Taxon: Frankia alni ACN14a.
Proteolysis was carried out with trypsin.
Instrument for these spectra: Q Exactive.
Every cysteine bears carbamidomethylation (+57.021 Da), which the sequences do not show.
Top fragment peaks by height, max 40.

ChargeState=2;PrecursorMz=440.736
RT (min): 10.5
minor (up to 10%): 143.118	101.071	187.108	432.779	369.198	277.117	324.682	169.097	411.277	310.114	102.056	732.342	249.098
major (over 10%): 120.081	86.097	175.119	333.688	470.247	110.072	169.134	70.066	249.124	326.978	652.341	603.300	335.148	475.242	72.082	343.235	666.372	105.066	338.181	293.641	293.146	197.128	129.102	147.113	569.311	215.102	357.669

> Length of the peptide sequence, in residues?
The peptide is 8 residues long.

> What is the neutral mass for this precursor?
In daltons, 879.457, from (m/z − 1.00728) × 2.

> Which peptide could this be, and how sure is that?
#1 VDPVTGHR (0.99)

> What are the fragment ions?
ion	m/z
immonium P	70.07
immonium V	72.08
immonium H	110.07
y(1)	175.12
a(2)	187.11
b(2)	215.10
y(6)-H2O²⁺	324.68
y(6)²⁺	333.69
y(3)	369.20
y(4)	470.25
y(5)	569.31
y(6)	666.37

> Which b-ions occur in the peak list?
b2.

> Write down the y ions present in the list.
y1, y3, y4, y5 and y6.

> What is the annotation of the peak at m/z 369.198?
The ion observed at m/z 369.198 is y(3). It represents the last 3 residues (GHR), charge 1+.

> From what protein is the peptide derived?
site-specific DNA-methyltransferase (adenine-specific) (FRAAL6331, Q0RC73), residues 512 to 519.